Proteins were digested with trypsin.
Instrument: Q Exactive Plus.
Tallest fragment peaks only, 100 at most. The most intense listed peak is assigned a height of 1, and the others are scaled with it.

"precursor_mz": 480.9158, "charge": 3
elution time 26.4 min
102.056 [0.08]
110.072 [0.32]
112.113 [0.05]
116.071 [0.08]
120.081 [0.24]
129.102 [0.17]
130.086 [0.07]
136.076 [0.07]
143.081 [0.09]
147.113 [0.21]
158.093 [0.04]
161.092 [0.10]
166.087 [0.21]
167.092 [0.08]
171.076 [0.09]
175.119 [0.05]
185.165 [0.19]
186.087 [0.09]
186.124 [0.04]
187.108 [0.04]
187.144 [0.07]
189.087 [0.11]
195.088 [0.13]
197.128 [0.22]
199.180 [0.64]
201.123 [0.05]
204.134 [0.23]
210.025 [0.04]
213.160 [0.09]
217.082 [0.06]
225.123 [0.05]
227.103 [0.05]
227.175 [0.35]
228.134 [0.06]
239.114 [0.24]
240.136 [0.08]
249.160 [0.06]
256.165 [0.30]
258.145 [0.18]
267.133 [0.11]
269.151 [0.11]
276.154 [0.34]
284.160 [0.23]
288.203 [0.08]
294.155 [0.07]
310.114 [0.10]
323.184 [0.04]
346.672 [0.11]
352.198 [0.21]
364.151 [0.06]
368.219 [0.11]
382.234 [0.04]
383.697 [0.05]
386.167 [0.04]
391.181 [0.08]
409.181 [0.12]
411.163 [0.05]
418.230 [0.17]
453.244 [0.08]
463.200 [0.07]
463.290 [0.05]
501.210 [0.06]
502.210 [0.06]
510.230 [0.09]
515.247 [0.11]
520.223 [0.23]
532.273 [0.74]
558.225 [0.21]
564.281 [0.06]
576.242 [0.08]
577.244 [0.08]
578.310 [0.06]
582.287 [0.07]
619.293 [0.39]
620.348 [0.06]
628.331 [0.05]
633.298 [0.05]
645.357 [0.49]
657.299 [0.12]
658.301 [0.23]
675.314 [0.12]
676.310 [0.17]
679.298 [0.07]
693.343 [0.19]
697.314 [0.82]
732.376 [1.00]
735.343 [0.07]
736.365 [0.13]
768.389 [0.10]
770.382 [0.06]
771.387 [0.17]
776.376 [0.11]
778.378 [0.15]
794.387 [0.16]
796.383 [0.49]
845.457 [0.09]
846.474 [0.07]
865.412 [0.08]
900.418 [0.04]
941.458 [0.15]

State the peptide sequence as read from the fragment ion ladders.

The precursor's neutral mass is 1439.726 Da, given m/z 480.9158 and charge 3+.

y series, reading in from the C-terminus, initial value water plus a proton (19.018):
y1 147.113: +128.095 = K
y2 276.154: +129.041 = E
y4 418.230: +142.076 = a mass that would fit A + A
y5 532.273: +114.043 = N
y6 645.357: +113.084 = L/I
Delta (MH+ - last y): 795.38 = a stretch that the mass alone does not identify

The b series is read from the N-terminus and starts from a proton (1.007):
b2 239.114: +238.107 = perhaps H + T (order unknown)
b3 352.198: +113.084 = L/I
b4 453.244: +101.046 = T
b5 582.287: +129.043 = E
b6 697.314: +115.027 = D
b7 796.383: +99.069 = V

Partial sequence: [238.107 Da]LTEDVLN[142.076 Da]EK. Any L could be I.

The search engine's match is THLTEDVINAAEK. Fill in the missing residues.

238.107 = TH (calculated 238.107)
142.076 = AA (calculated 142.074)
Total: 1439.726 Da calculated, 1439.726 Da from the precursor.

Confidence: 0.99
Interpreted peaks:
m/z 697.314: b6
m/z 532.273: y5
m/z 645.357: y6
m/z 796.383: b7
m/z 276.154: y2
m/z 110.072: imm. H
m/z 239.114: b2
m/z 147.113: y1
m/z 352.198: b3
m/z 258.145: y2-H2O
m/z 418.230: y4
m/z 129.102: y1-H2O
m/z 778.378: b7-H2O
m/z 515.247: y5-NH3
m/z 768.389: a7
m/z 453.244: b4
m/z 102.056: imm. E
m/z 582.287: b5
m/z 679.298: b6-H2O
m/z 130.086: y1-NH3
m/z 564.281: b5-H2O
m/z 628.331: y6-NH3
m/z 386.167: int NAAE
m/z 323.184: y6(2+)